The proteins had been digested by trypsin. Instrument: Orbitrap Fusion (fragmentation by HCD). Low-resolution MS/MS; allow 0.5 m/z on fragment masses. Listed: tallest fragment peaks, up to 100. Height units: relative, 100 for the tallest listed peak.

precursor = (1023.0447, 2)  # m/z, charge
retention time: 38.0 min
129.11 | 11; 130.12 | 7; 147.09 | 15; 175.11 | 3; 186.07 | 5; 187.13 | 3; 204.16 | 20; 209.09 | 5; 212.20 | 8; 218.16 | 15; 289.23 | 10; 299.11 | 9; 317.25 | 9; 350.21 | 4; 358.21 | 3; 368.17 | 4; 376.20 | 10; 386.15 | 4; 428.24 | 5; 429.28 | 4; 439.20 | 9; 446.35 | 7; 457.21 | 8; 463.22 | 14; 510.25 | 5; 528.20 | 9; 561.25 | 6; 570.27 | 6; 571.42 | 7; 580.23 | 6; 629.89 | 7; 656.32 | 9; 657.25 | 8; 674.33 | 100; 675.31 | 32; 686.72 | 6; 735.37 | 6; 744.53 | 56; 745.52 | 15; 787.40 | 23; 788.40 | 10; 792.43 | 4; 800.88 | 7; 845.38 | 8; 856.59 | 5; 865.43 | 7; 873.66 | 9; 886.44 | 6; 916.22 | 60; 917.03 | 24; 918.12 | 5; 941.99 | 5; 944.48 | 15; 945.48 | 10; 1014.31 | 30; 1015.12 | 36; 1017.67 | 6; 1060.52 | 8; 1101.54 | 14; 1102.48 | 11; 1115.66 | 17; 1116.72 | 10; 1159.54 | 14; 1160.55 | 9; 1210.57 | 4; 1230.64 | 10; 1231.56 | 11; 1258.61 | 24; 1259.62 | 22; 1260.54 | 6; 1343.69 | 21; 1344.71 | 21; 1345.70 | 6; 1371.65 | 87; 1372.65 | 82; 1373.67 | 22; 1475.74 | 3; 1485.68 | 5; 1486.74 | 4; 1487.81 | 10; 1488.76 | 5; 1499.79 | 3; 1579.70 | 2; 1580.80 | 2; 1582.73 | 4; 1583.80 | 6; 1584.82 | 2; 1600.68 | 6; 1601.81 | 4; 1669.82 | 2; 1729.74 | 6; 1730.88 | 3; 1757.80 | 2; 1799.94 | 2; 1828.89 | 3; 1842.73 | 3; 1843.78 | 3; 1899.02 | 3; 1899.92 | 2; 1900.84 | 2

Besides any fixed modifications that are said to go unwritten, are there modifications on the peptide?
No modifications to list.

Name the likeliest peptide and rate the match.
1) VDAQRGAFVSQVLPNSSAAK | 0.99

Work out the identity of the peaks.
674.33 (y7); 1371.65 (b13); 1372.65 (b13 iso1); 916.22 (y18++); 675.31 (y7 iso1); 1014.31 (precursor-H2O++); 1258.61 (b12); 787.40 (y8); 1259.62 (b12 iso1); 1343.69 (a13); 147.09 (y1); 944.48 (b9); 218.16 (y2); 1159.54 (b11); 1101.54 (y11); 463.22 (y5); 129.11 (y1-H2O); 1102.48 (y11 iso1); 788.40 (y8 iso1); 289.23 (y3); 1230.64 (a12); 945.48 (b9 iso1); 376.20 (y4); 656.32 (y7-H2O); 1160.55 (b11 iso1); 845.38 (b8); 886.44 (y9); 570.27 (b5); 386.15 (a4); 1582.73 (b15); 358.21 (y4-H2O); 1475.74 (y15); 1899.02 (b19); 1899.92 (b19 iso1); 1669.82 (b16); 1799.94 (a18)